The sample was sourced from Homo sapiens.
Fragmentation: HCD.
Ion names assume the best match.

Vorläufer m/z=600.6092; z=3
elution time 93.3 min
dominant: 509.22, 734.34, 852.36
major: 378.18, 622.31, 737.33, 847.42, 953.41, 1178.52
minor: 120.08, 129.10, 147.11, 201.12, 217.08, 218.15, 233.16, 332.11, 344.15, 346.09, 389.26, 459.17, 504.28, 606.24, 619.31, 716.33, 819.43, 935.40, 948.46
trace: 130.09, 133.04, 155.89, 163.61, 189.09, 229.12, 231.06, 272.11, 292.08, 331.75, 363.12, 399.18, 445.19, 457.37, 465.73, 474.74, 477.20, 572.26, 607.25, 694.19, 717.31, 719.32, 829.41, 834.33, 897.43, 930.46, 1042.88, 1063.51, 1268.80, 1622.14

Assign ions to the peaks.
120.08	imm F
129.10	y1-H2O
130.09	y1-NH3
133.04	imm C(cam)
147.11	y1
189.09	int(TD-CO)
201.12	y2-NH3
217.08	int(TD)
218.15	y2
229.12	int(LD)
231.06	int(DD)
292.08	int(MC[Carbamidomethyl])
332.11	int(TDD)
344.15	int(LDD)
346.09	int(DDD)
378.18	y3
389.26	b3
445.19	int(DDIT)
459.17	int(LDDD)
465.73	b8-H2O^2
474.74	b8^2
504.28	b4
509.22	y4
619.31	b5
622.31	y5
716.33	b6-H2O
717.31	b6-NH3
719.32	y6-H2O
734.34	b6
737.33	y6
819.43	a7
829.41	b7-H2O
847.42	b7
852.36	y7
930.46	b8-H2O
935.40	y8-H2O
948.46	b8
953.41	y8
1178.52	b10

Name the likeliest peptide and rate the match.
KFLDDDITDDIMC[Carbamidomethyl]AK [0.99]

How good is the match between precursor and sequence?
m/z calculated: 600.6112. Resulting error: -3.3 ppm.